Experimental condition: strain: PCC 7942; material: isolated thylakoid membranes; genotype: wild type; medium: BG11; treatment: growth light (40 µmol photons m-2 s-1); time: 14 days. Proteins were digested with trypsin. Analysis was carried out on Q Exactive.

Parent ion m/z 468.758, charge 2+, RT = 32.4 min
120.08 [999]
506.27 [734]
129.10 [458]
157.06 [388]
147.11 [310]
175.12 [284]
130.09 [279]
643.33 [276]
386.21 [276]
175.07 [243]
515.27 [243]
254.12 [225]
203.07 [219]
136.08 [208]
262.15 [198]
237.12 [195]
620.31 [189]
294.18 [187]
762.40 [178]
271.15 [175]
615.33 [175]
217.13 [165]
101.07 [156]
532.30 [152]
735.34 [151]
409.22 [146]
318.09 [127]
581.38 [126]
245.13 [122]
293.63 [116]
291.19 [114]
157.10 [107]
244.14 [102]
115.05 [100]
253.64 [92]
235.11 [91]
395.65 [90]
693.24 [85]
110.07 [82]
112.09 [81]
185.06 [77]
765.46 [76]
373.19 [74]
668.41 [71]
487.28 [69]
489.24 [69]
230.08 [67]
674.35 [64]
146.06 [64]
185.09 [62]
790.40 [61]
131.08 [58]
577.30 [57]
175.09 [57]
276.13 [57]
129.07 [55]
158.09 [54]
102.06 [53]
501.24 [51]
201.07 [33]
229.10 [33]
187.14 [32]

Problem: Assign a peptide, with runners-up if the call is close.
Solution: NRPFQFK
Probability correct: 95%

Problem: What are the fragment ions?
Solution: 147.11 y1 | 294.18 y2 | 271.15 b2 | 515.27 b4 | 643.33 b5 | 790.40 b6 | 129.10 y1-H2O | 130.09 y1-NH3 | 254.12 b2-NH3 | 487.28 a4 | 615.33 a5 | 762.40 a6 | 373.19 int. PFQ | 101.07 imm. Q | 112.09 imm. R-NH3 | 120.08 imm. F
Probably co-isolated: SDDNPFSR, charge 2, m/z 469.20; its peaks: 175.12 y1 | 203.07 b2 | 262.15 y2 | 318.09 b3 | 409.22 y3 | 506.27 y4 | 620.31 y5 | 735.34 y6